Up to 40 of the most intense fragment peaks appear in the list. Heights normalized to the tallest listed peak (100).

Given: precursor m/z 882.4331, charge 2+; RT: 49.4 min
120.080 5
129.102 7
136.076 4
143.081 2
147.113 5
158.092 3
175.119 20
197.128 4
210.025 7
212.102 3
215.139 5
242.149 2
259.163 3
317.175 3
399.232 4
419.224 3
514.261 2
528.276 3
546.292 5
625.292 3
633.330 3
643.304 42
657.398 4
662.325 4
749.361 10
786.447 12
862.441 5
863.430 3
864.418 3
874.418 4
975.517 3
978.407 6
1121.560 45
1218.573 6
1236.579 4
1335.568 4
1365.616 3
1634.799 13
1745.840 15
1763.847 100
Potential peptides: {"EIREN[Deamidated]GYDEAANLIR": "confident, 99%"}
Elemental formula: C74H118N22O28; Bonds covered: 7 of 14; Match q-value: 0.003; Taxon: Candidatus Methylomirabilis; Observed mass: 1762.852 Da
Annotated peaks: 1763.847 [precursor], 1121.560 [y10], 643.304 [b5], 175.119 [y1], 1634.799 [y14], 786.447 [y7], 978.407 [b8], 1218.573 [y11-H2O], 215.139 [a2], 136.076 [immonium Y], 657.398 [y6], 1236.579 [y11], 399.232 [b3], 625.292 [b5-H2O], 528.276 [b4], 1365.616 [y12], 158.092 [y1-NH3], 514.261 [int. IREN[Deamidated]], 143.081 [int. AA]

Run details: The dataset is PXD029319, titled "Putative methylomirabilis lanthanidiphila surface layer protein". The analysed material came from Candidatus Methylomirabilis lanthanidiphila. SDS-boiled, ultracentrifuged S-layer enrichment; urea denaturation, DTT/iodoacetamide, trypsin or chymotrypsin digestion, Oasis HLB desalting; nanoLC C18 gradient, Q Exactive Plus, Top10 DDA. Sample details: material: enriched S-layer patches from bioreactor enrichment culture; medium: nitrite mineral medium with methane; extract: S-layer enrichment (SDS boiling, ultracentrifugation). Protease for the digest: trypsin.